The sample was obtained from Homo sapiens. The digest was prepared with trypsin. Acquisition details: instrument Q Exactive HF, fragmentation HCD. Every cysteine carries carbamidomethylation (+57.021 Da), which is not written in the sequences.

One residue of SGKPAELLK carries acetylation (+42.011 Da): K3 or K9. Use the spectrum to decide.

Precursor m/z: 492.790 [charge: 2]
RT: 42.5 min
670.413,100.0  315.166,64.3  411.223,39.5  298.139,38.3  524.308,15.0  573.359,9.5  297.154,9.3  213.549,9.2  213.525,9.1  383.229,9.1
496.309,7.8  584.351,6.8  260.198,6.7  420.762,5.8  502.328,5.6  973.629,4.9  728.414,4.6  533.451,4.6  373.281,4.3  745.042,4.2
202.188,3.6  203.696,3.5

K3 is the site: SGK[+42.0106]PAELLK. The ions b(3) at 315.166, y(5) at 573.359 and y(6) at 670.413 fit K3 and not K9.

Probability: 99%
Fragment matches:
670.413,y(6)
315.166,b(3)
411.223,b(8)-NH3^2+
298.139,b(3)-NH3
524.308,int PAELL
573.359,y(5)
297.154,b(3)-H2O
260.198,y(2)
420.762,y(7)^2+
502.328,y(4)
373.281,y(3)